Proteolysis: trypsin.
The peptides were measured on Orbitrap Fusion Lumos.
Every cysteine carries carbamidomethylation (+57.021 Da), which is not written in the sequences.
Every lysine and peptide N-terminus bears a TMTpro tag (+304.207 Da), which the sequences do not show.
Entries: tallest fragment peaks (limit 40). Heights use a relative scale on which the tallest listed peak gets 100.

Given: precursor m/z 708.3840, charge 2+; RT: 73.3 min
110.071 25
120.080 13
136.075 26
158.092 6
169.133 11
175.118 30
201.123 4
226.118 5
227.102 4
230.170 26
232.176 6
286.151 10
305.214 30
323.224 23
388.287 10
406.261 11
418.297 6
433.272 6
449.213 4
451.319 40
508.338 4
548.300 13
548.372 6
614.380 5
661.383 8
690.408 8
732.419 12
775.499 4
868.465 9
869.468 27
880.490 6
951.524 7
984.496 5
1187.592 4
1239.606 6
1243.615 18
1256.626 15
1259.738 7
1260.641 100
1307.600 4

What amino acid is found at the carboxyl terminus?
Arginine [R].

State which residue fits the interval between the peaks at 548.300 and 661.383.
The residue mass of leucine or isoleucine (L/I) is 113.084, which matches the gap of 113.083.

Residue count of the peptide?
The peptide has 9 residues.

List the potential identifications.
QDIAFAYQR (prob. 0.99)

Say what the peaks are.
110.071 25 ?
120.080 13 F immonium
136.075 26 Y immonium
158.092 6 y(1)-NH3
169.133 11 ?
175.118 30 y(1)
201.123 4 ?
226.118 5 ?
227.102 4 ?
230.170 26 ?
232.176 6 ?
286.151 10 y(2)-NH3
305.214 30 whole tag
323.224 23 ?
388.287 10 ?
406.261 11 ?
418.297 6 ?
433.272 6 b(1)
449.213 4 y(3)-NH3
451.319 40 ?
508.338 4 ?
548.300 13 b(2)
548.372 6 ?
614.380 5 ?
661.383 8 b(3)
690.408 8 ?
732.419 12 b(4)
775.499 4 ?
868.465 9 y(7)
869.468 27 ?
880.490 6 ?
951.524 7 ?
984.496 5 ?
1187.592 4 ?
1239.606 6 ?
1243.615 18 ?
1256.626 15 ?
1259.738 7 ?
1260.641 100 ?
1307.600 4 ?

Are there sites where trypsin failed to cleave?
No missed cleavages.

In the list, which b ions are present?
b1, b2, b3 and b4.